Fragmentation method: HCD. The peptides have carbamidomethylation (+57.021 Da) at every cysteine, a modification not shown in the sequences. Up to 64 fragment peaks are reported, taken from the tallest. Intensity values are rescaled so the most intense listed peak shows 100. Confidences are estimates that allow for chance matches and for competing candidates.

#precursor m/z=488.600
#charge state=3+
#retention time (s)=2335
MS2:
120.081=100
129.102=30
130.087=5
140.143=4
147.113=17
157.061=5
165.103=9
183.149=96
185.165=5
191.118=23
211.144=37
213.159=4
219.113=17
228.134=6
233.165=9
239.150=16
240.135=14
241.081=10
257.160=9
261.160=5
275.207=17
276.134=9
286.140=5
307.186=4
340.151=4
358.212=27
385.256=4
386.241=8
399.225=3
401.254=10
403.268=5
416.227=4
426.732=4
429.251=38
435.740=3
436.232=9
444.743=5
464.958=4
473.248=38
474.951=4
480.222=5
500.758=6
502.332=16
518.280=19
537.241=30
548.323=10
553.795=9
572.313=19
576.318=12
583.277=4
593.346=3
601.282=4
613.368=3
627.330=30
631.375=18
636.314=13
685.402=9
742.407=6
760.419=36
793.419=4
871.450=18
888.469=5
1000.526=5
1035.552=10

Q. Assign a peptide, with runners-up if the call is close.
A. {"PIFAFQEEVQKK": 0.99}

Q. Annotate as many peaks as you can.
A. 147.113 y1; 275.207 y2; 403.268 y3; 502.332 y4; 631.375 y5; 760.419 y6; 888.469 y7; 444.743 y7++; 1035.552 y8; 518.280 y8++; 553.795 y9++; 627.330 y10++; 211.144 b2; 358.212 b3; 429.251 b4; 576.318 b5; 129.102 y1-H2O; 130.087 y1-NH3; 385.256 y3-H2O; 386.241 y3-NH3; 613.368 y5-H2O; 307.186 y5-H2O++; 742.407 y6-H2O; 871.450 y7-NH3; 435.740 y7-H2O++; 436.232 y7-NH3++; 183.149 a2; 401.254 a4; 548.323 a5; 191.118 int FA-CO; 219.113 int FA; 228.134 int VQ; 233.165 int IF-CO; 257.160 int QK; 261.160 int IF; 276.134 int FQ; 120.081 imm. F

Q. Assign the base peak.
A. The m/z 120.081 peak is imm. F, meaning the immonium ion of phenylalanine.